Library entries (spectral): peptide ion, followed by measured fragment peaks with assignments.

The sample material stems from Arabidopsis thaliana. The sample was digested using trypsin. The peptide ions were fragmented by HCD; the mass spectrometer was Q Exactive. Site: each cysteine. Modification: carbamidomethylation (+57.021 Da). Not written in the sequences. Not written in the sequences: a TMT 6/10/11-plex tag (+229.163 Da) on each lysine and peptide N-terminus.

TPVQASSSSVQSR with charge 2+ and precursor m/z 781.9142
112.086	56	imm(R-17)
112.692	34	?
158.091	60	y1-17
160.697	36	?
167.435	40	?
169.133	123	?
173.149	87	?
175.118	222	y1
175.155	126	?
188.158	87	?
226.720	538	?
228.134	51	?
230.142	76	?
230.169	852	intact tag
245.123	47	y2-17
248.180	69	?
262.149	46	y2
263.157	36	?
287.190	252	?
303.221	432	a1
325.184	125	internal PVQ
328.196	39	?
331.217	730	b1
384.242	56	?
442.248	48	?
489.277	39	y4
499.342	71	a3
527.335	81	b3
655.394	107	b4
687.300	38	?
726.450	42	?
729.894	58	?
751.380	60	?
760.402	252	?
760.914	84	?
767.415	45	?
773.412	220	precursor-17(2+)
813.469	41	b6
837.401	113	y8
838.405	119	y8 M+1
891.429	49	?
908.443	153	y9
909.441	193	?
1019.459	45	y10-17
1020.496	57	?
1036.491	127	y10
1037.491	221	?
1038.521	68	?
1075.557	93	?
1136.558	82	?
1174.624	45	?
1215.606	98	y12-17
1232.619	309	y12
1233.619	999	?
1290.636	67	?
1302.667	47	?
1334.666	111	?
1388.705	56	b12
1389.714	68	b12 M+1
1405.698	147	?
1406.713	416	?
How sure: 0.99

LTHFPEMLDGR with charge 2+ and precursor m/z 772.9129
110.073	237	imm(H)
112.089	66	imm(R-17)
113.073	45	?
116.073	44	?
120.082	220	imm(F)
136.077	154	?
158.094	131	y1-17
159.079	57	?
167.095	145	?
175.121	203	y1
175.159	50	?
176.162	77	?
186.156	53	?
188.162	75	?
199.111	50	internal PE-28
215.118	61	y2-17
226.720	294	?
227.106	145	internal PE
230.173	999	intact tag
232.143	987	y2
239.117	75	internal TH
248.184	244	?
257.144	43	internal HF-28
285.139	51	internal HF
315.263	221	a1
343.259	275	b1
358.145	87	internal PEM
364.724	44	?
376.282	139	?
386.189	52	internal THF
400.280	46	?
416.312	52	a2
444.309	219	b2
473.335	55	?
477.771	128	b6(2+)
481.819	44	?
525.330	86	?
537.346	48	?
546.854	52	?
553.377	117	a3
560.850	91	?
563.360	49	b3-18
581.368	372	b3
586.261	63	internal PEMLD
591.305	135	y5
596.373	101	?
700.444	175	a4
723.345	51	?
728.441	255	b4
764.418	68	precursor-17(2+)
800.364	46	y7-17
817.395	342	y7
899.500	45	?
954.537	44	b6
955.537	55	?
964.477	149	y8
1101.532	124	y9
1202.568	150	y10
1313.713	77	b9
1315.675	76	?
1370.689	53	?
1386.717	84	?
1387.711	192	?
1388.705	257	?
How sure: 0.99

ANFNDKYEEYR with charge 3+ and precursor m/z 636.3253
110.071	102	?
112.086	126	imm(R-17)
115.086	93	?
116.070	94	?
120.080	135	imm(F)
136.075	608	imm(Y)
158.091	260	y1-17
173.148	65	?
175.118	752	y1
175.156	73	?
188.159	98	?
206.091	111	?
226.720	213	?
230.169	928	intact tag
248.179	134	?
273.211	136	a1
301.206	197	b1
321.154	170	y2-17
338.180	999	y2
376.272	165	?
415.248	214	b2
447.311	84	?
467.221	179	y3
534.321	86	a3
558.795	415	y6(2+)
562.315	99	b3
572.394	558	?
574.825	303	b6(2+)
596.262	69	y4
627.881	360	?
630.651	114	precursor-17(3+)
642.358	125	?
656.355	152	b7(2+)
676.358	91	b4
706.879	108	?
707.379	124	?
720.876	327	b8(2+)
759.331	101	y5
771.400	225	?
779.404	90	internal KYEE
785.398	386	b9(2+)
791.382	481	b5
803.884	118	y10(2+)
808.408	73	?
839.404	111	?
839.905	135	?
853.400	66	?
866.416	116	?
866.914	253	?
874.925	224	?
875.423	710	?
959.454	115	?
962.458	89	?
1097.590	68	?
1098.581	69	y6-18
1116.557	77	?
1414.671	71	?
1576.688	69	?
1591.723	79	?
1592.714	155	?
1594.718	157	?
1596.724	150	?
1598.711	126	?
1599.650	68	?
How sure: 0.99

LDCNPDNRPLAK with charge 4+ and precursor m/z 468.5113
110.072	127	?
116.017	256	?
120.081	64	?
133.043	236	imm(C(cam))
139.050	224	?
175.120	106	?
183.150	52	?
185.093	61	internal PD-28
199.181	232	?
213.088	88	internal PD
226.708	218	?
226.740	85	?
230.170	545	intact tag
248.182	98	?
254.125	74	?
271.152	65	internal NR
276.167	452	?
293.077	167	?
315.260	112	a1
329.233	74	y4(2+)
343.255	395	b1
376.276	447	y1
380.565	164	y8(3+)
386.299	70	?
398.768	54	y5-17(2+)
407.228	201	?
407.561	235	?
413.256	57	?
447.316	346	y2
455.793	69	y6-17(2+)
458.282	968	b2
464.301	999	y6(2+)
464.384	54	?
466.296	58	?
475.309	287	?
483.233	61	internal PDNR
489.361	50	?
513.312	85	?
521.815	433	y7(2+)
526.805	144	?
527.304	474	?
560.401	79	y3
561.335	65	y8-18(2+)
561.828	109	y8-17(2+)
570.341	875	y8(2+)
590.320	202	a3
596.328	67	?
604.850	51	?
605.356	85	?
618.313	284	b3
619.325	75	b3 M+1
632.851	75	?
635.341	219	?
657.450	480	y4
674.356	87	?
704.368	79	a4
710.313	157	?
732.362	109	b4
770.471	56	?
772.479	73	?
782.431	67	?
982.550	59	?
983.562	64	?
984.561	91	?
How sure: 0.90